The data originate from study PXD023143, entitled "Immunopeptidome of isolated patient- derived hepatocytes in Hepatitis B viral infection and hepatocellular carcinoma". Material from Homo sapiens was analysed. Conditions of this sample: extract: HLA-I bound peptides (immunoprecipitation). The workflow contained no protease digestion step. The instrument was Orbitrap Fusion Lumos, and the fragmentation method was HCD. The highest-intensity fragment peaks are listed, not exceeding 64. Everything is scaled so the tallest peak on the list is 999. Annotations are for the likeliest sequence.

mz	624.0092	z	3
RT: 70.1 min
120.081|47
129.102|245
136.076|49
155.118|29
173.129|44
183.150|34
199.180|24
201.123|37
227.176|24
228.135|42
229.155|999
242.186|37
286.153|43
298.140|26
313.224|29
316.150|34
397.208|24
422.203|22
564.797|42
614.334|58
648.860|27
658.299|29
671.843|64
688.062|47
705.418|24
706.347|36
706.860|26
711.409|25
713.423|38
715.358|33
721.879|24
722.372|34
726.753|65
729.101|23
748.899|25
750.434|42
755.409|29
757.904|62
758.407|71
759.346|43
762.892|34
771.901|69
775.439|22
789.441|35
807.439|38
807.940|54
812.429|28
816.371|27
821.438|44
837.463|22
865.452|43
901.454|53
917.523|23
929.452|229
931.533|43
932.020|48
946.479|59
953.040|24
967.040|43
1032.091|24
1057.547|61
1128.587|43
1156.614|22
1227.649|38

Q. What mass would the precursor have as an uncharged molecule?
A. First m/z − 1.00728, then × 3: 1869.006 Da.

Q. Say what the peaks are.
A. 229.155 y_2, 286.153 b_2, 658.299 b_5, 759.346 b_6, 816.371 b_7, 929.452 b_8, 1057.547 b_9, 1128.587 b_10, 564.797 b_10 2+, 1227.649 b_11, 614.334 b_11 2+, 671.843 b_12 2+, 715.358 b_13 2+, 771.901 b_14 2+, 821.438 b_15 2+, 865.452 b_8-CH4SO, 706.347 b_13-H2O 2+, 762.892 b_14-H2O 2+, 812.429 b_15-H2O 2+, 901.454 a_8, 173.129 internal SL-CO, 201.123 internal SL, 242.186 internal IK, 298.140 internal DSL-H2O, 313.224 internal IKA, 316.150 internal DSL

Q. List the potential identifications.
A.
  REPM(ox)QTGIKAVDSLVPI - 99%

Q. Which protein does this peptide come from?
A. ATP synthase F(1) complex subunit alpha, mitochondrial (ATP5F1A, P25705), residues 186 to 202.

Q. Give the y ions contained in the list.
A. y2.

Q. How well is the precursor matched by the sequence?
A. Calculated m/z 624.0083 implies an error of +1.5 ppm.

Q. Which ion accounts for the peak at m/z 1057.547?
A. m/z 1057.547 is labelled b_9, which refers to the first 9 residues (REPMQTGIK), charge 1+.